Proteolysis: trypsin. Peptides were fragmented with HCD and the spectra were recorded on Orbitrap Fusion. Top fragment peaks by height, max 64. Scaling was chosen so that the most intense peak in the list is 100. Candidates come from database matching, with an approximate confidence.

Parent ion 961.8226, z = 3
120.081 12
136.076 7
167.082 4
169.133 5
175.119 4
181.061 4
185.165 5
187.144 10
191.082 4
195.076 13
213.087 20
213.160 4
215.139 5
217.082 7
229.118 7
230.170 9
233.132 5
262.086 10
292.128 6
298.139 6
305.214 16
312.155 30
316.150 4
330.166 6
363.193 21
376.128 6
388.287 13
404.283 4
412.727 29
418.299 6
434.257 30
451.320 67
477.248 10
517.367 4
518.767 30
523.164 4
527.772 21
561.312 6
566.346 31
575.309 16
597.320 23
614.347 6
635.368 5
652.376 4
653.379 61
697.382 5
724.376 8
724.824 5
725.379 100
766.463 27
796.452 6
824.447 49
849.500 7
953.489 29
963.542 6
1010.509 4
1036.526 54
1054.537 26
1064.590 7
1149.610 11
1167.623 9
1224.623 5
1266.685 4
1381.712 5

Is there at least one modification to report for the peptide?
Yes. Modification list: a TMTpro tag on the N-terminus, carbamidomethylation on C12, oxidation on M15 and a TMTpro tag on K19.

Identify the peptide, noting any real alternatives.
[TMTpro]-EYQVETIVDTLC[Carbamidomethyl]TNM[Oxidation]LSDK[TMTpro]
Confidence: near certain, 99%

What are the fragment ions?
451.320 -> y1+ | 566.346 -> y2+ | 653.379 -> y3+ | 766.463 -> y4+ | 434.257 -> b1+ | 597.320 -> b2+ | 725.379 -> b3+ | 824.447 -> b4+ | 953.489 -> b5+ | 1054.537 -> b6+ | 1167.623 -> b7+ | 1266.685 -> b8+ | 1381.712 -> b9+ | 635.368 -> y3-H2O+ | 849.500 -> y5-CH4SO+ | 963.542 -> y6-CH4SO+ | 1010.509 -> y6-NH3+ | 1064.590 -> y7-CH4SO+ | 1224.623 -> y8-CH4SO+ | 1036.526 -> b6-H2O+ | 1149.610 -> b7-H2O+ | 697.382 -> a3+ | 796.452 -> a4+ | 185.165 -> IV-CO internal | 187.144 -> TI-CO internal | 213.160 -> IV internal | 215.139 -> TI internal | 217.082 -> DT internal | 229.118 -> VE internal | 262.086 -> C[Carbamidomethyl]T internal | 292.128 -> YQ internal | 298.139 -> VDT-H2O internal | 312.155 -> VET-H2O internal | 316.150 -> VDT internal | 330.166 -> VET internal | 376.128 -> C[Carbamidomethyl]TN internal | 523.164 -> C[Carbamidomethyl]TNM[Oxidation] internal | 136.076 -> imm. Y | 305.214 -> whole tag

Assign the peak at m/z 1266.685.
You are looking at b8+ at m/z 1266.685, which corresponds to the first 8 residues (EYQVETIV), charge 1+.